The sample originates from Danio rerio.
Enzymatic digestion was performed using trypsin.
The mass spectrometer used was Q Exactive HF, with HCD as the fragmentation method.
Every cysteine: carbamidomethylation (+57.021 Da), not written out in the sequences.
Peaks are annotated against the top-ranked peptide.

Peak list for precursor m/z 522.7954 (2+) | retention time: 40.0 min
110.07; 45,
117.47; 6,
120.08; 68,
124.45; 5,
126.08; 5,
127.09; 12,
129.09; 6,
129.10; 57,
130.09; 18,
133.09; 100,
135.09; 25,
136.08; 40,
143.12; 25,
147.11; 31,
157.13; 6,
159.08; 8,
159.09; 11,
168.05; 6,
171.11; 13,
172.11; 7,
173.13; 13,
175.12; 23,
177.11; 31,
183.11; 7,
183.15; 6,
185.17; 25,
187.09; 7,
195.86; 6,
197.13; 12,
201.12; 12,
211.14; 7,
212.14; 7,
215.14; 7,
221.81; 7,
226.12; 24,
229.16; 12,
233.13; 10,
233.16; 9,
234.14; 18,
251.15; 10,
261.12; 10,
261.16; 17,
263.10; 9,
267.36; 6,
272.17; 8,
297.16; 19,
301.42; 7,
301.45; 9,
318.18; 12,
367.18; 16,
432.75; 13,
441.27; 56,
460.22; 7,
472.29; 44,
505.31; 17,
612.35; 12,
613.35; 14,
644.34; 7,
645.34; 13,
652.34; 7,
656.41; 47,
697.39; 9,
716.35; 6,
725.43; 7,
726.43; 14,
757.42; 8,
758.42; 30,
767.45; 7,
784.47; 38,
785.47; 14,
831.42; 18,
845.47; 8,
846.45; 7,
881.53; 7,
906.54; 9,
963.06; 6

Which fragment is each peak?
441.27 → y8++
656.41 → y6+
472.29 → y4+
136.08 → Y immonium
784.47 → y7+
175.12 → y1+
297.16 → internal-PQA
432.75 → y8-NH3++
233.13 → a2+
261.12 → b2+
881.53 → y8+
767.45 → y7-NH3+
652.34 → b6-H2O+
460.22 → b4+

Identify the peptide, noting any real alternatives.
YPQAIPSIR (0.99)

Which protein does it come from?
Sodium/myo-inositol cotransporter 2 (slc5a11, Q5U3A9), residues 236 to 244.

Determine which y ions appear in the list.
y1, y4, y6, y7 and y8.

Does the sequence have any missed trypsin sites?
Missed cleavages: none.